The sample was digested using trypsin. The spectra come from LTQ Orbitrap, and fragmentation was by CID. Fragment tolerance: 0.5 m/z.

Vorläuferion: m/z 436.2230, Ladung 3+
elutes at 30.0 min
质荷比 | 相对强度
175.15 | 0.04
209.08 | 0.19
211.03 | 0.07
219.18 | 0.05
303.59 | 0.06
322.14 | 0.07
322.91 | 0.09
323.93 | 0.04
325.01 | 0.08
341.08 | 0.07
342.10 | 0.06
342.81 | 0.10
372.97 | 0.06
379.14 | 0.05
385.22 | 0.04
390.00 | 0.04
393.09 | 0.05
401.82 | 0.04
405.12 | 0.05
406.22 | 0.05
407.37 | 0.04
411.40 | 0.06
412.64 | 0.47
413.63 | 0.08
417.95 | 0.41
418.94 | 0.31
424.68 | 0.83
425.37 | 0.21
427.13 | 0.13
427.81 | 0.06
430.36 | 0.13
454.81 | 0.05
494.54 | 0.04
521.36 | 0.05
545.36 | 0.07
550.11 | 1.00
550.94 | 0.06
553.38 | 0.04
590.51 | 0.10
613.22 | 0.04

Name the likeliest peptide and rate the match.
AHGGYFEELKR, almost certain, 99%

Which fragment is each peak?
y1	175.15
b2	209.08
b4 or y7-H2O^3	322.91
y6^2	411.40
y10^3	412.64
precursor-H2O^3	430.36
y8^2	521.36
y4	545.36
y9^2	550.11

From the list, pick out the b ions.
b2.

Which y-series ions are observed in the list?
y1, y4, y6, y8, y9 and y10.